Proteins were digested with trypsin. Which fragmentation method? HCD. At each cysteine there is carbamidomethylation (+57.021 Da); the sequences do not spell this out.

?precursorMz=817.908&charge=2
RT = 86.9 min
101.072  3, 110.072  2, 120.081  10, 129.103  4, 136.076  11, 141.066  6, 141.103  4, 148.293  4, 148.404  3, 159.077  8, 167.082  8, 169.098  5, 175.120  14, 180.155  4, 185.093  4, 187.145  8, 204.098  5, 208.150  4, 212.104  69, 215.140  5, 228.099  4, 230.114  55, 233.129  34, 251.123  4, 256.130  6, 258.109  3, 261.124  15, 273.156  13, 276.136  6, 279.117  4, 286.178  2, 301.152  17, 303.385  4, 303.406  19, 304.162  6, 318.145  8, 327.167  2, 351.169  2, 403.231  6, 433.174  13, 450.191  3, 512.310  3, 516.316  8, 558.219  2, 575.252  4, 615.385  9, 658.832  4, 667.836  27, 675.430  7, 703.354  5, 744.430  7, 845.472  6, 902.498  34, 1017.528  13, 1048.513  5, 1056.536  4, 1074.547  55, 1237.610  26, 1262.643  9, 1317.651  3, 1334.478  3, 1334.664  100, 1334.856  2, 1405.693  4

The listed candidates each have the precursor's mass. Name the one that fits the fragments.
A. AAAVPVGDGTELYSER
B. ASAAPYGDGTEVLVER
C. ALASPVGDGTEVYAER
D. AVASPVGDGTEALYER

The answer is B, ASAAPYGDGTEVLVER. A count of matched b and y ions gives 2 for A, 18 for B, 2 for C and 2 for D.

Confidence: 0.99
Peak labels:
m/z 136.076: Imm-Y
m/z 141.066: b2-H2O
m/z 141.103: int(AP-CO)
m/z 159.077: b2
m/z 169.098: int(AP)
m/z 175.120: y1
m/z 212.104: b3-H2O
m/z 230.114: b3
m/z 233.129: int(PY-CO)
m/z 261.124: int(PY)
m/z 273.156: a4
m/z 301.152: b4
m/z 304.162: y2
m/z 318.145: int(PYG)
m/z 327.167: int(SAAP)
m/z 403.231: y3
m/z 433.174: int(PYGD)
m/z 516.316: y4
m/z 615.385: y5
m/z 658.832: y12-H2O²⁺
m/z 667.836: y12²⁺
m/z 703.354: y13²⁺
m/z 744.430: y6
m/z 845.472: y7
m/z 902.498: y8
m/z 1017.528: y9
m/z 1056.536: y10-H2O
m/z 1074.547: y10
m/z 1237.610: y11
m/z 1334.664: y12
m/z 1405.693: y13